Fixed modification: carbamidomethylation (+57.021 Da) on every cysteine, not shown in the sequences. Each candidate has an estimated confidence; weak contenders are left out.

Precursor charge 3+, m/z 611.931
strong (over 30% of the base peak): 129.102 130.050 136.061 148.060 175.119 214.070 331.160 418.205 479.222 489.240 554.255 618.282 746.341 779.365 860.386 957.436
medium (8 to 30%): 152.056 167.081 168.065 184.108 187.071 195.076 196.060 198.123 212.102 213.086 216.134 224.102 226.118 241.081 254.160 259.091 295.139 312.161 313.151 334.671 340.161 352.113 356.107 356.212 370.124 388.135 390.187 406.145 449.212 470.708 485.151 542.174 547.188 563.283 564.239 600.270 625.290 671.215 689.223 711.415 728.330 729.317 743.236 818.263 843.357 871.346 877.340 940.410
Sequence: SKDPGS(ph)PQPNQEAGADR
ID confidence: high
Not ruled out: none in contention
PTMs: phosphorylation on S6; Molecular formula: C70H113N24O32P; Monoisotopic mass: 1832.7690 Da; Backbone bonds with an ion: 9 of 16; Source protein: RCSD domain containing 1 (Rcsd1, A0A8I5YCC4); Observed mass: 1832.771 Da
Interpreted peaks:
489.240,y5
957.436,y9
618.282,y6
418.205,y4
779.365,b8-H3PO4
746.341,y7
175.119,y1
331.160,b3
479.222,y9^2
860.386,y8
554.255,b6-H3PO4
212.102,int. PN
216.134,b2
940.410,y9-NH3
226.118,int. PQ
729.317,y7-NH3
547.188,int. PGS(ph)PQ
470.708,y9-NH3^2
877.340,b8
340.161,int. QPN
187.071,int. AD
390.187,b8-H3PO4^2
184.108,int. PN-CO
198.123,b2-H2O
213.086,int. DP
843.357,y8-NH3
600.270,y6-H2O
728.330,y7-H2O
313.151,b3-H2O

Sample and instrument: Organisms in this study: Macaca mulatta and Rattus norvegicus. The digest was prepared with trypsin. The instrument used was Q Exactive.